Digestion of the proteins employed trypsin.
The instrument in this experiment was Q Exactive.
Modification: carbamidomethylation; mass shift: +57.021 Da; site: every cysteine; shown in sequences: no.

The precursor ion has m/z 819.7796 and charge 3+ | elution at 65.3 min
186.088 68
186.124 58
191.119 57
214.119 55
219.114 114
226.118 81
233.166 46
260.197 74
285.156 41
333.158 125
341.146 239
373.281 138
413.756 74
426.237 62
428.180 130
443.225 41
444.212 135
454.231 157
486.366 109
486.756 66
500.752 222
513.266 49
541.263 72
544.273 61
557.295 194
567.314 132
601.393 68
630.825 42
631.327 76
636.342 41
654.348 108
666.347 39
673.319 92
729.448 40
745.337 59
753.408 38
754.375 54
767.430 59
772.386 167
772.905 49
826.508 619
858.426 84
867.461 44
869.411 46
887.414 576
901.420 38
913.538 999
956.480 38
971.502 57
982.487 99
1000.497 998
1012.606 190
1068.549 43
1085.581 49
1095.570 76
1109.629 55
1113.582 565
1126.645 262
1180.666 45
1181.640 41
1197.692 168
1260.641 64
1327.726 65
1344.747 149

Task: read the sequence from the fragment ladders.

The precursor is at m/z 819.7796, its charge is 3+, and its neutral mass is 2456.317 Da.

y series (read from the C-terminus; start 19.018, water plus a proton):
y2 260.197: +241.179 = a gap that fits K + L/I (order open)
y3 373.281: +113.084 = L/I
y4 486.366: +113.085 = L/I
y5 601.393: +115.027 = D
y6 729.448: +128.055 = Q
y7 826.508: +97.060 = P
y8 913.538: +87.030 = S
y9 1012.606: +99.068 = V
y10 1126.645: +114.039 = N
y11 1197.692: +71.047 = A
y12 1344.747: +147.055 = F
How far from the last y ion to MH+? 1112.58 = a gap of unknown composition

Reading from the N-terminal end, the b series starts at a proton (1.007):
b 443.225: +442.218 = a gap of unknown composition
b 544.273: +101.048 = T
b 673.319: +129.046 = E
b 772.386: +99.067 = V
b 887.414: +115.028 = D
b 1000.497: +113.083 = L/I
b 1113.582: +113.085 = L/I
b 1260.641: +147.059 = F

Result: (442.218 Da)TEVDLLFANVSPQDLL(241.179 Da), incomplete where a mass is shown. Each L may be isoleucine.

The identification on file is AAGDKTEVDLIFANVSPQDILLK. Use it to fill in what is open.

442.218 Da is AAGDK, whose residues add up to 442.218.
241.179 Da is LK, whose residues add up to 241.179.
The whole peptide comes to 2456.316 Da, against 2456.317 measured.

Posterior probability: 0.99
Fragment assignments:
186.088 → internal-AN
186.124 → internal-NV-CO
191.119 → internal-FA-CO
214.119 → internal-NV
219.114 → internal-FA
226.118 → internal-PQ
260.197 → y2
285.156 → internal-ANV
333.158 → internal-FAN
341.146 → internal-PQD
373.281 → y3
413.756 → y7++
428.180 → internal-SPQD
443.225 → b5
444.212 → b9++
454.231 → internal-PQDI
486.366 → y4
500.752 → b10++
544.273 → b6
557.295 → b11++
567.314 → internal-PQDIL
601.393 → y5
630.825 → b12++
666.347 → b13++
673.319 → b7
729.448 → y6
754.375 → b8-H2O
772.386 → b8
772.905 → b15++
826.508 → y7
869.411 → b9-H2O
887.414 → b9
913.538 → y8
982.487 → b10-H2O
1000.497 → b10
1012.606 → y9
1085.581 → a11
1095.570 → b11-H2O
1109.629 → y10-NH3
1113.582 → b11
1126.645 → y10
1180.666 → y11-NH3
1197.692 → y11
1260.641 → b12
1327.726 → y12-NH3
1344.747 → y12